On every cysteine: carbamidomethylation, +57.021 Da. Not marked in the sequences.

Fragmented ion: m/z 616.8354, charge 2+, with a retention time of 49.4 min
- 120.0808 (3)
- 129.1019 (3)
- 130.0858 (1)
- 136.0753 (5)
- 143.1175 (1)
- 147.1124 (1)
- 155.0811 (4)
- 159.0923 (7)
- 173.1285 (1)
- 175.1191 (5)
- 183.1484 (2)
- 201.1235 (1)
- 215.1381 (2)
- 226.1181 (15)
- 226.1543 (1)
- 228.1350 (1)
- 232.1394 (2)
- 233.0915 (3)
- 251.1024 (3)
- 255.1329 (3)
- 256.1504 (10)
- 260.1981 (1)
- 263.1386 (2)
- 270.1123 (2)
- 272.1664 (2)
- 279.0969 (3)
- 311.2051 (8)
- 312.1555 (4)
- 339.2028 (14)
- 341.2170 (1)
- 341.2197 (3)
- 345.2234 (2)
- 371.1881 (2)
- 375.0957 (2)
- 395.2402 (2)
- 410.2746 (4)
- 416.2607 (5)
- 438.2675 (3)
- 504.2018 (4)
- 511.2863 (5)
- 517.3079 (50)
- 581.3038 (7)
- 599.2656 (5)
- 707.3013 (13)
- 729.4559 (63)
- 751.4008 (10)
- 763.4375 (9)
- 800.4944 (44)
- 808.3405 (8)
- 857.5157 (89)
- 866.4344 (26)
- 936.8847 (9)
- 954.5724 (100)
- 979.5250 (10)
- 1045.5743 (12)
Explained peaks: immonium Y at 136.0753; internal PG at 155.0811; internal VT-CO at 173.1285; y1 at 175.1191; internal VT at 201.1235; internal PGA at 226.1181; y2 at 232.1394; a2 at 251.1024; b2 at 279.0969; internal PGAL at 339.2028; internal GALV at 341.2170; y3 at 345.2234; y4 at 416.2607; internal PGALV at 438.2675; b5 at 504.2018; y5 at 517.3079; y7 at 729.4559; y8 at 800.4944; y9 at 857.5157; y10 at 954.5724
Shortlist:
1) YDPGALVTAIGR [confident, 99%]
PTMs: none; Elemental formula: C55H89N15O17; Mass error: +0.1 ppm; Intensity explained: 69%; Bond coverage: 9 of 11; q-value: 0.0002; Source protein: Amine oxidase domain-containing protein (CHLRE_16g674950v5, A8J3K3); Location: 191-202; Taxon: Chlamydomonas reinhardtii; Precursor neutral mass: 1231.656 Da; Stretches of unproven order: Y1-D2, L6-V7

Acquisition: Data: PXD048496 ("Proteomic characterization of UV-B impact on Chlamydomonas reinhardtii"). The origin of the sample is Chlamydomonas reinhardtii. Sample conditions: material: cells, membrane-enriched pellet; treatment: UV-B; time: 16 h; medium: High Salt Medium. The proteins were cleaved with trypsin. Source instrument: Q Exactive HF.